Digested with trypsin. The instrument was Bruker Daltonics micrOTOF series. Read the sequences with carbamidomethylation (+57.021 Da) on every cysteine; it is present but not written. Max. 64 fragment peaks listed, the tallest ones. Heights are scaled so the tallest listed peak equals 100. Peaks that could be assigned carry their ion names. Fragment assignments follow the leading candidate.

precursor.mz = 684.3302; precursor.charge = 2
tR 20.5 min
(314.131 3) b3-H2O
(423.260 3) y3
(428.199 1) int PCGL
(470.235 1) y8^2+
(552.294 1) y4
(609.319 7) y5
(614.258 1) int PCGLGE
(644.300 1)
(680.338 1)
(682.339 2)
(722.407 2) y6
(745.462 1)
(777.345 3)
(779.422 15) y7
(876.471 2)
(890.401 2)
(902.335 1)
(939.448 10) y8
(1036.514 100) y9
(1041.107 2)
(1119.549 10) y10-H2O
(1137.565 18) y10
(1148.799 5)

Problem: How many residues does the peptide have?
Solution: Residue count: 12.

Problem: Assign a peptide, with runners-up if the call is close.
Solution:
  ETTPCGLGEYLK - 99%

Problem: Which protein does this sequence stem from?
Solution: Elicitin (P43SY_010667, A0AAD5LRH5, Pythium insidiosum), residues 23 to 34.

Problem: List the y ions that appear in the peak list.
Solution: y3, y4, y5, y6, y7, y8, y9 and y10.